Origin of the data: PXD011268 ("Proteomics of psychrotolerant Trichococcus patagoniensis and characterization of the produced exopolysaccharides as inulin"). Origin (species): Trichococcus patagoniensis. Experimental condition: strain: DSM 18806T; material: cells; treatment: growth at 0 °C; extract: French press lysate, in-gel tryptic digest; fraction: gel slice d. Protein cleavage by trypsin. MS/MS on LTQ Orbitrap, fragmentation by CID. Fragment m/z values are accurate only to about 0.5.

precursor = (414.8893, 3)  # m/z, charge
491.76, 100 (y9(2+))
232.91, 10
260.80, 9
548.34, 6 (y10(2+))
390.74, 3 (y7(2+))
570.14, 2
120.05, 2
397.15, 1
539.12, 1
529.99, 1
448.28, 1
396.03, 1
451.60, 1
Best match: FISDSGVFSKR - fairly high
Calculated mass: 1241.6404 Da | Share of listed intensity explained: 77% | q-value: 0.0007 | Source protein: 16S rRNA m(2)G 1207 methyltransferase (C8U37_1114, A0A2T5IJC3) | Residues: 30-40 | Protein's organism: Trichococcus patagoniensis | Order not fixed by the main ion series: S3-D4, S5-R11